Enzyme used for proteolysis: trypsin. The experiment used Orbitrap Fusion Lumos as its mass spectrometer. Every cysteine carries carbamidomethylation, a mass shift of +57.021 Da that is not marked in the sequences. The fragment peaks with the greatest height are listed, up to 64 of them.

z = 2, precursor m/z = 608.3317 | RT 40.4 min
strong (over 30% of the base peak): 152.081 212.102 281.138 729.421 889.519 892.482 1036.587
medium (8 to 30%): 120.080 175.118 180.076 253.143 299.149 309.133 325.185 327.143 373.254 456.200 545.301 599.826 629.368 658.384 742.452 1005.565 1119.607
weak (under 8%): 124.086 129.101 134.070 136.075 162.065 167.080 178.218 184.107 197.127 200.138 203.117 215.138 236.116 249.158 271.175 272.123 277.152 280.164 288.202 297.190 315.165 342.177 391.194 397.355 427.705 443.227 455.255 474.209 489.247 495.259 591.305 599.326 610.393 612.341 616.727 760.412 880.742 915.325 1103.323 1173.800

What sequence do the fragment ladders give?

The neutral mass is 1214.649 Da for the 2+ precursor at m/z 608.3317.

y series | from C-terminus | start H2O + H+ (19.018):
y1 175.118: +156.100 = R
y2 288.202: +113.084 = L/I
y(n) 629.368: +341.166 = a stretch that the mass alone does not identify
y(n) 742.452: +113.084 = L/I
y(n) 889.519: +147.067 = F
y(n) 1036.587: +147.068 = F
Whole peptide (MH+) minus the last y ion: 179.07 = H with the terminal +42.01

We read the b series from the N-terminus, starting from a proton (1.007):
b1 180.076: +179.069 = H with the terminal +42.01
b2 327.143: +147.067 = F
b3 474.209: +147.066 = F

The steps fix (ac)-HFFL[341.166 Da]LR, where a mass stands for residues that they leave open. Mass does not tell L from I, so L stands for either.

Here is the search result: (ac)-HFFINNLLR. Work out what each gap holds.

NNL weighs 341.170, for the gap of 341.166.
Total: 1214.656 Da calculated, 1214.649 Da from the precursor.

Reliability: 85%
Marked peaks:
y7: 889.52
a1: 152.08
y8: 1036.59
y1: 175.12
b2: 327.14
y6: 742.45
b2-H2O: 309.13
a2: 299.15
imm. F: 120.08
b3-H2O: 456.20
y5: 629.37
b1: 180.08
parent-H2O++ iso1: 599.83
parent-H2O++: 599.33
b3: 474.21
y2: 288.20
y5-NH3: 612.34
y2-NH3: 271.18
int(INNL): 455.26
int(INN): 342.18